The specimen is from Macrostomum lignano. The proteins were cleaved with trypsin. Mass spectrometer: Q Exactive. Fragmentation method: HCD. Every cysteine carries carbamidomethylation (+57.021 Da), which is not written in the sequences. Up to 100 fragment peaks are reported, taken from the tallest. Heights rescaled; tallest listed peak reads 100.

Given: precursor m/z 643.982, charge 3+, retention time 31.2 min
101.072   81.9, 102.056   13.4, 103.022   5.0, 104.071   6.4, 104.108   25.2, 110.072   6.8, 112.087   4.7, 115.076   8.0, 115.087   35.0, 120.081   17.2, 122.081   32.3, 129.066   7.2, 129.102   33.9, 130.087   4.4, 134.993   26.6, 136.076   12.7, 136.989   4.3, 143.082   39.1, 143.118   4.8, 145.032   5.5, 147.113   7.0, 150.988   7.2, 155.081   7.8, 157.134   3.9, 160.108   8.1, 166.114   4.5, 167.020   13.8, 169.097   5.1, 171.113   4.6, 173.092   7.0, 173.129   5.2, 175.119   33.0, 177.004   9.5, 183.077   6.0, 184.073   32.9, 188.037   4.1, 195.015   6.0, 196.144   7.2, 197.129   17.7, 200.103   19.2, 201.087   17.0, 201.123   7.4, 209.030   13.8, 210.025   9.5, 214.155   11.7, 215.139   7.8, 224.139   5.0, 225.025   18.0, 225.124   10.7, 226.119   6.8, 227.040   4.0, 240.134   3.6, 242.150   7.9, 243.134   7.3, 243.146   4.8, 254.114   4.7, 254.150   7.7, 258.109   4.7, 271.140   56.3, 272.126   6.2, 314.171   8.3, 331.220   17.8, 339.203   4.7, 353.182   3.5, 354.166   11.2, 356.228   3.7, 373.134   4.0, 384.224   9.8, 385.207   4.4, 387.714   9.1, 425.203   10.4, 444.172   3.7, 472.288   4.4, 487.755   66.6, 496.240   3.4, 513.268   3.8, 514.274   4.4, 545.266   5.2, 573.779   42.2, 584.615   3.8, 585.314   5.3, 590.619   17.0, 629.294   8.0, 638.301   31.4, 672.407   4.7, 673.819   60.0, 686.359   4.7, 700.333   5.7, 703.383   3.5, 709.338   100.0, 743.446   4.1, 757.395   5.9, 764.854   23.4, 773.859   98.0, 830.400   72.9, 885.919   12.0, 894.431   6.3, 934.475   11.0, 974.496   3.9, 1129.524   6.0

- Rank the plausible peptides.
  AAQLEAAEGDAEATAAERR [confident]

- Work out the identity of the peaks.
  * 101.072 = imm(Q)
* 102.056 = imm(E)
* 112.087 = imm(R-NH3)
* 115.087 = a2
* 143.082 = b2
* 155.081 = int AT-H2O
* 166.114 = y2++
* 173.092 = int AT
* 175.119 = y1
* 183.077 = int EA-H2O
* 200.103 = int AQ
* 201.087 = int EA
* 214.155 = int QL-CO
* 215.139 = int LE-CO
* 225.124 = int LE-H2O
* 242.150 = int QL
* 243.134 = int LE
* 243.146 = a3
* 254.114 = b3-NH3
* 258.109 = int AEG
* 271.140 = b3
* 272.126 = int EAA
* 314.171 = int LEA
* 331.220 = y2
* 356.228 = a4
* 373.134 = int AEGD
* 384.224 = b4
* 385.207 = int LEAA
* 387.714 = y7++
* 487.755 = y9++
* 496.240 = b5-NH3
* 513.268 = b5
* 514.274 = y4-NH3
* 545.266 = y10++
* 573.779 = y11++
* 585.314 = y5-NH3
* 629.294 = y12-H2O++
* 638.301 = y12++
* 673.819 = y13++
* 686.359 = y6-NH3
* 700.333 = y14-H2O++
* 703.383 = y6
* 709.338 = y14++
* 757.395 = y7-NH3
* 764.854 = y15-H2O++
* 773.859 = y15++
* 830.400 = y16++
* 885.919 = y17-NH3++
* 894.431 = y17++
* 974.496 = y9
* 1129.524 = y11-NH3

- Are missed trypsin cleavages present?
  1 altogether: after R18.

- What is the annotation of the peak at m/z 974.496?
  The ion at m/z 974.496 is y9, corresponding to the last 9 residues (AEATAAERR), charge 1+.

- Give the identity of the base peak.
  The identity of the m/z 709.338 peak is y14++: the last 14 residues (AAEGDAEATAAERR), charge 2+.